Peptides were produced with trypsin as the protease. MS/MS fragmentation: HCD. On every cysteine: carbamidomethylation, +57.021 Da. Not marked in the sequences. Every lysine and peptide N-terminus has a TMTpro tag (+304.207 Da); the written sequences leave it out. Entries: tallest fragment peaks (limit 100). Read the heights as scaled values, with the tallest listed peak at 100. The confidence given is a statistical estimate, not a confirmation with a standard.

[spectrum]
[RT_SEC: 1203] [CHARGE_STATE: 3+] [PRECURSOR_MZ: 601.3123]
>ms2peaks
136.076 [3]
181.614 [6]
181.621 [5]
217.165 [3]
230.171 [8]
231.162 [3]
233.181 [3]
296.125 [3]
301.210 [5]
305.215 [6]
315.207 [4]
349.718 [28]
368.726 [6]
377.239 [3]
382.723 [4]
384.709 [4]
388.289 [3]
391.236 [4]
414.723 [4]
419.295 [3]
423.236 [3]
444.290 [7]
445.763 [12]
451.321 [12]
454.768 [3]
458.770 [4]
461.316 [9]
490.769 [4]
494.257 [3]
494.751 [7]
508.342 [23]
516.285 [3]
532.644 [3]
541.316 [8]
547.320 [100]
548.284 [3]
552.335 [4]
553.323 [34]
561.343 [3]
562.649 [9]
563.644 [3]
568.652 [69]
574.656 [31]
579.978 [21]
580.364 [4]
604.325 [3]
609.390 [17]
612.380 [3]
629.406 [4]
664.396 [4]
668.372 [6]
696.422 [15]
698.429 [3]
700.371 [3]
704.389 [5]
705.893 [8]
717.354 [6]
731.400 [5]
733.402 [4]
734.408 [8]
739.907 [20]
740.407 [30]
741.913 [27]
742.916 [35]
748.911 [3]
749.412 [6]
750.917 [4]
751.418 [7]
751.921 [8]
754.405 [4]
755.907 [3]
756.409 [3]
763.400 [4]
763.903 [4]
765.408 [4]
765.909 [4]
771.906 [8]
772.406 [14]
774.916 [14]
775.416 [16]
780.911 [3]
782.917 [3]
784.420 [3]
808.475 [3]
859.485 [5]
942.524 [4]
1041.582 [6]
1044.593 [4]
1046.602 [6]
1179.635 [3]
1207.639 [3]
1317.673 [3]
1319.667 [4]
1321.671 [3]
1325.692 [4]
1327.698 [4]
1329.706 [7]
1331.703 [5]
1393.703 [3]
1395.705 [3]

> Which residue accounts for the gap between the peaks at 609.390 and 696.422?
The match is serine (S): gap 87.032, residue mass 87.032.

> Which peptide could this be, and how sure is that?
RPAS[Phospho]M[Oxidation]YSTGK
Reliability: 99%
Not ruled out: none close

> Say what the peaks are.
y1 = 451.321 | y2 = 508.342 | y3 = 609.390 | y4 = 696.422 | y5 = 859.485 | b1 = 461.316 | b1 2+ = 231.162 | b3 = 629.406 | b3 2+ = 315.207 | y6-CH4SO = 942.524 | b3-NH3 = 612.380 | b4-H3PO4 = 698.429 | b4-H3PO4 2+ = 349.718 | b5-H3PO4 2+ = 423.236 | b7-H3PO4 2+ = 548.284 | p-H3PO4 3+ = 568.652 | p-CH4SO 3+ = 579.978 | immonium Y = 136.076 | intact tag = 305.215